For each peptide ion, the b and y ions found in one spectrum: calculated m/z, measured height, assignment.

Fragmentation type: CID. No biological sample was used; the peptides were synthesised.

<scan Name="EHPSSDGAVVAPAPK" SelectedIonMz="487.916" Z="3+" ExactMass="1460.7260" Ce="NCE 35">
<mass>206.631 226.100 244.166 291.684 315.203 341.218 355.641 376.737 391.159 412.255 440.693 451.194 462.761 483.293 525.746 538.226 574.273 582.361 598.320 609.791 653.253 658.318 666.849 681.429 710.274 781.311 880.380</mass>
<I>2 2 5 18 4 34 1 3 17 25 100 2 1 25 31 1 2 94 3 8 2 3 2 9 1 27 18</I>
<label>"y4^2" "b4^2" "y2" "y6^2" "y3" "y7^2" "b7^2" "y8^2" "b8^2" "y4" "b9^2" "b4" "y10^2" "y5" "b11^2" "b5" "b12^2" "y6" "y13^2" "b13^2" "b6" "b14^2" "y14^2" "y7" "b7" "b8" "b9"</label>
</scan>

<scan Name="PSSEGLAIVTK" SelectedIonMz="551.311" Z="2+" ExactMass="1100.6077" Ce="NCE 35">
<mass>185.092 248.160 272.124 347.229 401.167 415.753 458.188 459.269 460.313 502.785 531.350 571.272 642.309 644.434 701.456 755.393 830.498 854.462 917.530 955.509 1004.562</mass>
<I>15 15 5 22 19 2 5 3 16 2 33 8 12 19 69 18 21 15 100 6 49</I>
<label>"b2" "y2" "b3" "y3" "b4" "y8^2" "b5" "y9^2" "y4" "y10^2" "y5" "b6" "b7" "y6" "y7" "b8" "y8" "b9" "y9" "b10" "y10"</label>
</scan>

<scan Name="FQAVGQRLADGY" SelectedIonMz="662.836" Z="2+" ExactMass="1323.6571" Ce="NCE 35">
<mass>239.103 276.134 347.171 347.680 354.130 394.214 425.167 440.220 446.240 450.756 486.275 489.754 503.261 525.272 538.251 543.788 572.299 589.302 631.320 694.352 787.421 822.410 879.432 900.505 971.542 978.500 1049.537 1086.569 1143.591</mass>
<I>7 42 41 6 12 2 7 4 25 4 6 6 7 9 14 84 27 10 48 17 15 16 100 27 51 47 84 7 4</I>
<label>"y2" "b2" "b3" "y6^2" "y3" "b7^2" "y4" "y8^2" "b4" "b8^2" "b9^2" "y9^2" "b5" "y10^2" "y5" "b10^2" "b11^2" "y11^2" "b6" "y6" "b7" "y7" "y8" "b8" "b9" "y9" "y10" "b10" "b11"</label>
</scan>

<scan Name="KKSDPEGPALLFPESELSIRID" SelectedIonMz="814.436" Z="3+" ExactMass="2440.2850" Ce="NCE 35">
<mass>403.230 423.240 455.735 459.256 512.277 516.314 556.309 568.819 579.804 603.346 642.353 653.338 685.352 690.880 709.880 716.430 742.373 755.401 766.422 798.917 845.473 850.467 863.438 878.978 910.463 919.980 932.505 963.496 992.025 1020.038 1023.547 1049.539 1061.547 1093.055 1098.089 1136.631 1154.631 1157.102 1158.600 1283.699 1305.668 1418.753</mass>
<I>9 2 2 7 8 7 3 27 35 17 100 25 6 5 2 15 4 15 1 9 6 3 18 3 5 23 17 12 24 16 8 2 8 1 11 16 2 3 76 24 13 3</I>
<label>"y3" "y7^2" "b9^2" "b4" "b10^2" "y4" "b5" "b11^2" "y10^2" "y5" "b12^2" "y11^2" "b6" "b13^2" "y12^2" "y6" "b7" "b14^2" "y13^2" "b15^2" "y7" "y15^2" "b16^2" "y16^2" "b9" "b17^2" "y8" "b18^2" "y18^2" "b19^2" "b10" "y19^2" "y9" "y20^2" "b20^2" "b11" "b21^2" "y21^2" "y10" "b12" "y11" "y12"</label>
</scan>

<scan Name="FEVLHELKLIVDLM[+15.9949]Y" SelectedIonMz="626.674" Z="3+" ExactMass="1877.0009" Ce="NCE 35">
<mass>182.081 329.117 442.201 498.779 555.321 557.228 611.863 656.296 661.398 718.911 775.453 801.452 848.971 868.456</mass>
<I>4 5 3 3 1 5 3 3 7 18 42 3 100 3</I>
<label>"y1" "y2" "y3" "b8^2" "b9^2" "y4" "b10^2" "y5" "b11^2" "b12^2" "b13^2" "y13^2" "b14^2" "b7"</label>
</scan>